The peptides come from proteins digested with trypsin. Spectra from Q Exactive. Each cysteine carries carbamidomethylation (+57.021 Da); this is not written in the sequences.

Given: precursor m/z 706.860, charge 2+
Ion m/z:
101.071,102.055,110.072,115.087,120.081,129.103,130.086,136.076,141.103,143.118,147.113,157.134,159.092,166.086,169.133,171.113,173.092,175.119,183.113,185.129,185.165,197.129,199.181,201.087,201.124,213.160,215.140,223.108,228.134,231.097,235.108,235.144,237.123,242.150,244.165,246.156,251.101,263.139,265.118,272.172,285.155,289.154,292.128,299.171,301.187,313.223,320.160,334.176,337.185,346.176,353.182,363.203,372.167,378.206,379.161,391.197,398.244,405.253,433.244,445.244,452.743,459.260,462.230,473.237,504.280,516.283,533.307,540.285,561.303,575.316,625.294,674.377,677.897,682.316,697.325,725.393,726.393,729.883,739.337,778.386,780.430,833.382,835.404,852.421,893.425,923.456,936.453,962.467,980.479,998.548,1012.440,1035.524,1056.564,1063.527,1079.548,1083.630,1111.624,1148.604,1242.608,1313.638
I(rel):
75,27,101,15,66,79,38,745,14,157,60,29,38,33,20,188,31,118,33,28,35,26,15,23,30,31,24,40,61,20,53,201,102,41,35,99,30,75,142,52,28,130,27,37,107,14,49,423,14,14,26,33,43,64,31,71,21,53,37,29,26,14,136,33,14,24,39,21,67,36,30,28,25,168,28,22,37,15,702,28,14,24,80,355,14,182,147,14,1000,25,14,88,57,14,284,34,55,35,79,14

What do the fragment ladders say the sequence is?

The precursor at m/z 706.860 with charge 2+ has a neutral mass of 1411.705 Da.

y fragments, read from the C-terminus, starting with one water and one proton (19.018):
y1 175.119: +156.101 = R
y2 246.156: +71.037 = A
y4 462.230: +216.074 = possibly D + T, or E + S
y5 625.294: +163.064 = Y
y6 682.316: +57.022 = G
y7 739.337: +57.021 = G
y8 852.421: +113.084 = L/I
y9 923.456: +71.035 = A
y10 980.479: +57.023 = G
y11 1079.548: +99.069 = V
y12 1242.608: +163.060 = Y
y13 1313.638: +71.030 = A
Step from the last y ion to MH+: 99.07 = V

The b-ion series, read from the N-terminus, with a start of 1.007 (one proton):
b2 171.113: +170.106 = possibly A + V, or G + L/I
b3 334.176: +163.063 = Y
b4 433.244: +99.068 = V
b(n) 561.303: +128.059 = possibly Q, or A + G

Sequence with mass gaps: VAYVGALGGY<gap 216.074>AR. I and L are not distinguished.

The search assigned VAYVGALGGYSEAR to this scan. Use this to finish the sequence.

The gap of 216.074 is SE, calculated 216.075.
The whole peptide comes to 1411.710 Da, against 1411.705 measured.

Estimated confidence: 99%
Assigned peaks: 980.479 = y10, 136.076 = immonium Y, 739.337 = y7, 334.176 = b3, 852.421 = y8, 1079.548 = y11, 235.144 = internal YV-CO, 171.113 = b2, 923.456 = y9, 682.316 = y6, 143.118 = a2, 462.230 = y4, 175.119 = y1, 246.156 = y2, 1242.608 = y12, 263.139 = internal YV, 391.197 = internal AYVG, 561.303 = b6, 228.134 = internal VGA, 405.253 = a4, 235.108 = internal AY, 320.160 = internal YVG, 242.150 = internal GAL, 223.108 = internal YS-CO, 533.307 = a6, 433.244 = b4, 299.171 = internal GALG, 173.092 = internal EA-CO, 625.294 = y5, 251.101 = internal YS, 157.134 = internal AL-CO, 185.129 = internal AL, 102.055 = immonium E, 201.087 = internal EA, 962.467 = y10-H2O, 1313.638 = y13